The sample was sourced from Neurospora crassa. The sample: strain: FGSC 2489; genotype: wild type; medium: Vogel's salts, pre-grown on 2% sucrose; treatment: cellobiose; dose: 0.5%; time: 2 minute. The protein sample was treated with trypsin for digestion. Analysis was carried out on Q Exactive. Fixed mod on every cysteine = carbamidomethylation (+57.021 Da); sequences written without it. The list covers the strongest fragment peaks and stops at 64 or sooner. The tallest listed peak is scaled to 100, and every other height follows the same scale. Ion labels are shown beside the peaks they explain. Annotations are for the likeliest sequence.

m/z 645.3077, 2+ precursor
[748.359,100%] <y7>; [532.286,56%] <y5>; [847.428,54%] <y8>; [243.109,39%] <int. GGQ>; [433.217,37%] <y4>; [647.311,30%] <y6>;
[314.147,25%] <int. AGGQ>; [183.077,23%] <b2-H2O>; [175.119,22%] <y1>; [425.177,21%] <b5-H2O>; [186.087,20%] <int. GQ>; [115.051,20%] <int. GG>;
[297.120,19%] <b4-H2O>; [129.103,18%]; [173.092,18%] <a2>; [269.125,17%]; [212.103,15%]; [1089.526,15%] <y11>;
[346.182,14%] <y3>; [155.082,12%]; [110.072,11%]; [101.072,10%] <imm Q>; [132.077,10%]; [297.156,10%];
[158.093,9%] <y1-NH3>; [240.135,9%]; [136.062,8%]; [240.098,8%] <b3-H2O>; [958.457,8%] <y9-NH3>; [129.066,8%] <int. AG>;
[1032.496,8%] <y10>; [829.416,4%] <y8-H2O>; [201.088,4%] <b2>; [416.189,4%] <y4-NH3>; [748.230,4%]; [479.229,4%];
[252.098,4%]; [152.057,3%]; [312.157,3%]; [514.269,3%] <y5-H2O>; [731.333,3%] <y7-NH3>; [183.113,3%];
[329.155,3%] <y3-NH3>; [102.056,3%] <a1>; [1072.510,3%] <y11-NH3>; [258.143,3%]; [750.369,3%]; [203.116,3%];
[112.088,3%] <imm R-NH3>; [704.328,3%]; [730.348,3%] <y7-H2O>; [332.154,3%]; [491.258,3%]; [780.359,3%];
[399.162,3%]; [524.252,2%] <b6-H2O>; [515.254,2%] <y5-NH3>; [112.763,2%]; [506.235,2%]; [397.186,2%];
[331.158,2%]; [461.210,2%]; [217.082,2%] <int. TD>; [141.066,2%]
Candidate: EAGGQVTDVSGNR 0.99
Elemental formula: C50H84N18O22
Monoisotopic mass: 1288.6008 Da
Share of listed intensity explained: 78%
Bond coverage: 9 of 12
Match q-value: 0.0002
Source protein: 3'(2'),5'-bisphosphate nucleotidase (NCU04069, Q7RZE9)
Position in protein: 379-391
Neutral mass: 1288.601 Da
Stretches of unproven order: E1-A2, G4-Q5, G11-N12